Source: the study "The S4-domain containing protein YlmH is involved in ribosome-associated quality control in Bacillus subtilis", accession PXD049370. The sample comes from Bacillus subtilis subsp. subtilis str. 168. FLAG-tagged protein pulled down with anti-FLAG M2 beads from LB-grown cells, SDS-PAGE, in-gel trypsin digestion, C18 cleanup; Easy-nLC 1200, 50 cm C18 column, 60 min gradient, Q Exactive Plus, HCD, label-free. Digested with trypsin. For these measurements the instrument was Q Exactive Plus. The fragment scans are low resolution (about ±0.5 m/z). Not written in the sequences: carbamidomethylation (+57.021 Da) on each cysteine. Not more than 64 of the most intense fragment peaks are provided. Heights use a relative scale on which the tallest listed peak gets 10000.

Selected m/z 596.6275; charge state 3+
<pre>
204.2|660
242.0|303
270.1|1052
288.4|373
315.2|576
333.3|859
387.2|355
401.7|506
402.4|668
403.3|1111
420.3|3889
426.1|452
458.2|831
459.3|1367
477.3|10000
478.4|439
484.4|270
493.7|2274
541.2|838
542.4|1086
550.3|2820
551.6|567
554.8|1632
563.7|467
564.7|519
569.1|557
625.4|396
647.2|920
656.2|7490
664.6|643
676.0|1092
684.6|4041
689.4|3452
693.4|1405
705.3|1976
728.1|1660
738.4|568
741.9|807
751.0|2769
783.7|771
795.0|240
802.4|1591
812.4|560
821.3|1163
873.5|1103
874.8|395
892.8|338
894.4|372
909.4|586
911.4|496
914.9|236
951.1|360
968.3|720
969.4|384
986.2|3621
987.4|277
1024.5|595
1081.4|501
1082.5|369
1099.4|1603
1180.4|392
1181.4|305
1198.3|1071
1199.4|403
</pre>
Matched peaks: 204.2 = y2 | 270.1 = b2-H2O | 315.2 = y3-H2O | 333.3 = y3 | 403.3 = b3 or y4-NH3 | 420.3 = y4 | 458.2 = b8++ | 459.3 = y5-H2O | 477.3 = y5 | 478.4 = y5 M+1 | 493.7 = b9++ or y10++ | 541.2 = b10-H2O++ | 542.4 = y11++ | 550.3 = b10++ | 656.2 = b12++ | 676.0 = b13-H2O++ | 684.6 = b13++ or y14-H2O++ | 689.4 = y7 | 693.4 = y14++ | 705.3 = b6 | 728.1 = b14++ | 741.9 = y15-H2O++ | 751.0 = y15++ | 802.4 = b7 or y8 | 812.4 = b16-H2O++ | 821.3 = b16++ | 873.5 = y9 | 986.2 = b9 | 987.4 = b9 M+1 | 1099.4 = b10 | 1198.3 = b11 | 1199.4 = b11 M+1
Plausible peptides:
1. (+26)-NM(ox)DGNMPLALVIGSEGK [0.65]
2. (+26)-NMDGNM(ox)PLALVIGSEGK [0.20]
Localization is not certain.
Organism: Bacillus subtilis
Precursor neutral mass: 1786.861 Da